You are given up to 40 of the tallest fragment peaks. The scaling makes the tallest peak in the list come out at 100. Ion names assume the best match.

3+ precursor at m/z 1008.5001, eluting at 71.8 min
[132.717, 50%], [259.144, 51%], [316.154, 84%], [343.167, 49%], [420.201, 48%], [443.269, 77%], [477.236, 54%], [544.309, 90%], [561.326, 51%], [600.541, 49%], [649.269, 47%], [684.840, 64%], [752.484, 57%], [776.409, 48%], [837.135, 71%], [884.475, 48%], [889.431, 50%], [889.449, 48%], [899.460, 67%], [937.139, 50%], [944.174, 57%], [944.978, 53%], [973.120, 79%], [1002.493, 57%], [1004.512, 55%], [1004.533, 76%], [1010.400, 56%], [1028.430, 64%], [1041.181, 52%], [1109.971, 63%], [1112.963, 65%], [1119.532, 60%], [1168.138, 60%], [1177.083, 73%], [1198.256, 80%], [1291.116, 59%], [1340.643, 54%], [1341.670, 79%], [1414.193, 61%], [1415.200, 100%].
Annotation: 776.409 is y7 | 1004.533 is y9 | 1119.532 is y10 | 1291.116 is y22^2 | 1340.643 is y23^2 | 1414.193 is y24^2 | 443.269 is b4 | 544.309 is b5 | 944.978 is y16-H2O^2 | 1002.493 is p-H2O^3
Candidate peptides:
1. PVFVTEITDDLHFYVQDVETGTQLEK, 0.70
Precursor neutral mass: 3022.478 Da

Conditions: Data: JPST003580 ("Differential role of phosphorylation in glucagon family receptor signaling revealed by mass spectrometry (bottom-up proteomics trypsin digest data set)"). Taxonomy: Homo sapiens. The protein sample was treated with trypsin for digestion.